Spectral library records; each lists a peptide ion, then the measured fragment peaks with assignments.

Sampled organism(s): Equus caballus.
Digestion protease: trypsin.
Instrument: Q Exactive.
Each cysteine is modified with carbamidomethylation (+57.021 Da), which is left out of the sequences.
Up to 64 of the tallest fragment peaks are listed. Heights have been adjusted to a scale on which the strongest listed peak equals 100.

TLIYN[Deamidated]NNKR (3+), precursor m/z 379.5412
101.07/21
102.06/6
110.07/18
112.09/4 R-NH3 immonium
113.07/5
115.09/3
116.07/10
129.10/11
130.07/7
130.09/6
132.08/16
133.04/6
136.08/53 Y immonium
141.07/6
142.12/6
143.08/3
143.12/9
147.11/5
154.07/8
157.13/5
158.09/7 y1-NH3
159.08/4
159.09/32
161.09/9
168.08/5
169.06/13
170.06/36
175.12/30 y1
187.05/3
187.07/15
187.14/77 a2
197.13/3 b2-H2O
199.18/9
200.10/3
204.08/14
204.13/3
208.08/5
213.09/5
215.14/9 b2
226.12/3
229.13/4
229.62/30
232.08/5
246.16/100
249.16/13
254.15/7
267.11/6
314.14/4
323.67/4 y5^2
361.18/19
371.21/6
405.20/10 y6^2
413.22/8
441.21/3
458.24/39
514.27/3 y4-NH3
531.30/20 y4
570.31/5
571.32/4
607.30/5
629.30/5 y5-NH3
646.33/31 y5
657.34/6
809.39/26 y6
Assignment confidence: very high, 99%